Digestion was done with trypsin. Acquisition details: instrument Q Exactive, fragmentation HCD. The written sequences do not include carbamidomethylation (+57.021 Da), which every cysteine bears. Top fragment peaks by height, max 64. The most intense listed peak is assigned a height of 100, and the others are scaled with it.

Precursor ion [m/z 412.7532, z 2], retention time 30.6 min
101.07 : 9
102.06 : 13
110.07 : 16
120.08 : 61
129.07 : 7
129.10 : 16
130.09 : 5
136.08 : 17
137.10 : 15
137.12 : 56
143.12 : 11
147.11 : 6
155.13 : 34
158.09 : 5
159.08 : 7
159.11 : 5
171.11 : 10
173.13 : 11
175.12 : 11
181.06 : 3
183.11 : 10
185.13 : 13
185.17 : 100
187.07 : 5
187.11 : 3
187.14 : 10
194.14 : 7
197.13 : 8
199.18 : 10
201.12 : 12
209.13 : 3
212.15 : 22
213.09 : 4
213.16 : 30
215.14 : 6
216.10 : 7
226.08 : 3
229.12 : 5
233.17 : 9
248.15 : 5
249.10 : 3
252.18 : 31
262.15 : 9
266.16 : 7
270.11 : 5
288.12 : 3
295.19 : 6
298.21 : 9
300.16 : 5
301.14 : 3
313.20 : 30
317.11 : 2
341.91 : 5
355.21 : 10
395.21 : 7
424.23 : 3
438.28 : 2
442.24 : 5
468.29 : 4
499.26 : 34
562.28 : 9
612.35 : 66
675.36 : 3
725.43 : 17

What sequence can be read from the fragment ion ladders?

Neutral mass 823.492 Da (precursor m/z 412.7532, 2+).

y series (read from the C-terminus; start 19.018, water plus a proton):
y1 155.13: +136.11 = K(+8.01)
y2 212.15: +57.02 = G
y3 313.20: +101.05 = T
y4 442.24: +129.04 = E
y5 499.26: +57.02 = G
y6 612.35: +113.09 = L/I
y7 725.43: +113.08 = L/I
Gap between the last y ion and the whole peptide (MH+): 99.07 = V

Record: peptide VLLGETGK[+8.0142], matched; mass 823.489 Da, calculated. These steps cannot tell L from I.

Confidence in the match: very high
Ion assignments: a2+ (185.17), y6+ (612.35), y1-H2O+ (137.12), y5+ (499.26), y1+ (155.13), b2+ (213.16), y3+ (313.20), y2+ (212.15), y7+ (725.43), E immonium (102.06), y2-H2O+ (194.14), y3-H2O+ (295.19), internal LGE (300.16), y4+ (442.24), internal GET-H2O (270.11), y4-H2O+ (424.23), internal GET (288.12)